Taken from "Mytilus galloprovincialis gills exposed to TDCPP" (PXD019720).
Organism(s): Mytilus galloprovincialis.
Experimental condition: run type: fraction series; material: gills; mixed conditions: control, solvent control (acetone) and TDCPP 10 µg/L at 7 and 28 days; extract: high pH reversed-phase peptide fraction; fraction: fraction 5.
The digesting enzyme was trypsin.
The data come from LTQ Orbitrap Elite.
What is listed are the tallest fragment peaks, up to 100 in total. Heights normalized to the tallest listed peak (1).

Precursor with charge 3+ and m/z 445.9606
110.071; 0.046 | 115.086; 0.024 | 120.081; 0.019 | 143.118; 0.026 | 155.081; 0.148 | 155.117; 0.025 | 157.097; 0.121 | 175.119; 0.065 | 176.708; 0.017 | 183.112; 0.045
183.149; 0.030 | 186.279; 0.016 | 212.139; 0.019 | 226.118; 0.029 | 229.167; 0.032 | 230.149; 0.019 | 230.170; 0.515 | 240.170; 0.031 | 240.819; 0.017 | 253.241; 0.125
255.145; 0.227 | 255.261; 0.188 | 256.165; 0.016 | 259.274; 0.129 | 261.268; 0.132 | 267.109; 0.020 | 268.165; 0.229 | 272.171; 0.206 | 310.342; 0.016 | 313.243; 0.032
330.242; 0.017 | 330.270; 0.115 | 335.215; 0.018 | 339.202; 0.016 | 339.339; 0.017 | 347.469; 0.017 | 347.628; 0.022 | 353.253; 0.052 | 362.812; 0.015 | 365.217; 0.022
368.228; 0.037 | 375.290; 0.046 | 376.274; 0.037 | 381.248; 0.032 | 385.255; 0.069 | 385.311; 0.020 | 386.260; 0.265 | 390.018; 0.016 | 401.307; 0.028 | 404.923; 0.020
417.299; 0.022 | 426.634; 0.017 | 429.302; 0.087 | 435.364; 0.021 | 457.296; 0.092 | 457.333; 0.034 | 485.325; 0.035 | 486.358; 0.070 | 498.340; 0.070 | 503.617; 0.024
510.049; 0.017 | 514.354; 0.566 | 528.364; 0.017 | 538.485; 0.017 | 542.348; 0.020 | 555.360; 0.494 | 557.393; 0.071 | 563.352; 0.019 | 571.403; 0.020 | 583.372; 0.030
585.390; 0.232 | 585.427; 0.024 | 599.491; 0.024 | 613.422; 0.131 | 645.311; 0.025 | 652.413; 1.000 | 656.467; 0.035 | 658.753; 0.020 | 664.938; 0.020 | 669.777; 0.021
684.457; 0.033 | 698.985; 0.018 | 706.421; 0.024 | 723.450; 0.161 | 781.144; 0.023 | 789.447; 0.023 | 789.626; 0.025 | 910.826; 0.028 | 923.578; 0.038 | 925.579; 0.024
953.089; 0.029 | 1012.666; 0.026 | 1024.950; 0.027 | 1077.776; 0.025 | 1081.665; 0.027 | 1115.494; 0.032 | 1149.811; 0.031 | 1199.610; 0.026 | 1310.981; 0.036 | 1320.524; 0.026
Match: VGVK[+229.1629]APGIIPR
Confidence in the match: near certain, 99%
PTMs: a TMT 6/10/11-plex tag on K4 | Chemical formula: C59[13C]4H111N16[15N]O14 | Theoretical neutral mass: 1334.8601 Da | Precursor error: -0.1 ppm | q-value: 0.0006 | Measured neutral mass: 1334.860 Da
Assignments: 157.097 [b2]; 175.119 [y1]; 226.118 [internal-APG]; 230.170 [tag ion]; 255.145 [y2-NH3]; 256.165 [b3]; 268.165 [internal-PGI]; 272.171 [y2]; 339.202 [internal-APGI]; 368.228 [y3-NH3]; 381.248 [internal-PGII]; 385.255 [y3]; 498.340 [y4]; 514.354 [internal-GVK[+229.1629]]; 555.360 [y5]; 583.372 [internal-K[+229.1629]APG]; 585.390 [internal-GVK[+229.1629]A]; 585.427 [a4]; 613.422 [b4]; 652.413 [y6]; 656.467 [a5]; 684.457 [b5]; 706.421 [y7-NH3]; 723.450 [y7]